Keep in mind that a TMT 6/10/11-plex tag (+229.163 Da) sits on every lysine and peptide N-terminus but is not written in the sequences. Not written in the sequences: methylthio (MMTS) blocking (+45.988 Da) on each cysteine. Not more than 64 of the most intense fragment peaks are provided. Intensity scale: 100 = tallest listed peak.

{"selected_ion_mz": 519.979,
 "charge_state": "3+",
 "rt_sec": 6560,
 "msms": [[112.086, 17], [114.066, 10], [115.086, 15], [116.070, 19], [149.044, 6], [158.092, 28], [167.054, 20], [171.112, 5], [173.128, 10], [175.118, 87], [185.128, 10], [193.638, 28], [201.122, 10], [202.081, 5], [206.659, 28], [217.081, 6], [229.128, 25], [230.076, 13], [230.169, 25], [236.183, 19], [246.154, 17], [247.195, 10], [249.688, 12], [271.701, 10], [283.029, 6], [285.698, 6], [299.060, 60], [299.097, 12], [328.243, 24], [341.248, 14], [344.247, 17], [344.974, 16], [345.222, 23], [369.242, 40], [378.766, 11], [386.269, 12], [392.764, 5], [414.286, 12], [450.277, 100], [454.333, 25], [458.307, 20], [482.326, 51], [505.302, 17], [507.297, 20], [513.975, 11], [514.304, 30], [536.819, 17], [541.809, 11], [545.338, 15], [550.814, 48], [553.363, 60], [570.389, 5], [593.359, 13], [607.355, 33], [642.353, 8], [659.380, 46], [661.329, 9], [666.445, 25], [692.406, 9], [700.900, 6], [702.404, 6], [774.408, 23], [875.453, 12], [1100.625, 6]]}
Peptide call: RIALTDNSLVAR, firm
Chemical formula: C64[13C]4H121N20[15N]O20
Monoisotopic mass: 1556.9201 Da
Measured neutral mass: 1556.915 Da
Annotated peaks:
175.118	y(1) +R
246.154	y(2) +A
345.222	y(3) +V
458.307	y(4) +L
545.338	y(5) +S
659.380	y(6) +N
774.408	y(7) +D
875.453	y(8) +T
386.269	b(1) +R
193.638	b(1)++
570.389	b(3) +IA
285.698	b(3)++
392.764	b(5)++ +LT
450.277	b(6)++ +D
507.297	b(7)++ +N
1100.625	b(8) +S
550.814	b(8)++
607.355	b(9)++ +L
692.406	b(11)++ +VA
158.092	y(1)-NH3
229.128	y(2)-NH3
642.353	y(6)-NH3
482.326	b(2)-NH3
553.363	b(3)-NH3
666.445	b(4)-NH3
541.809	b(8)-H2O++
513.975	prec-H2O+++
514.304	prec-NH3+++
171.112	internal VA
173.128	internal SL-CO
185.128	internal IA
201.122	internal SL
202.081	internal NS
217.081	internal TD
230.076	internal DN
112.086	immonium R-NH3
230.169	tag ion

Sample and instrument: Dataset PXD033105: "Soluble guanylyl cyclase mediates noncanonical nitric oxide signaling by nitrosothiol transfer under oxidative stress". Species in the dataset: Mus musculus and Rattus norvegicus. Peptides were generated by digestion with trypsin. The mass spectrometer used for acquisition was Q Exactive HF.